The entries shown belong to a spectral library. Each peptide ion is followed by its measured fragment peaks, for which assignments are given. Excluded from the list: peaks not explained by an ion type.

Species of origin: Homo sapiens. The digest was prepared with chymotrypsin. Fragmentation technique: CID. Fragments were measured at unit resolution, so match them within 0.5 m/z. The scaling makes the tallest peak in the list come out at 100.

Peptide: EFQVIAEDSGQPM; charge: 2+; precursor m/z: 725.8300
247.13 | 34 <y2>
504.40 | 18 <b4>
600.25 | 22 <b5-NH3>
617.30 | 57 <b5>
618.32 | 13 <b5 iso1>
634.27 | 60 <y6>
688.32 | 54 <b6>
716.71 | 40 <precursor-H2O 2+>
763.28 | 44 <y7>
817.39 | 67 <b7>
818.28 | 13 <b7 iso1>
834.36 | 71 <y8>
835.43 | 19 <y8 iso1>
932.43 | 12 <b8>
947.44 | 25 <y9>
1204.55 | 100 <b11>
1205.53 | 28 <b11 iso1>
Estimated confidence: firm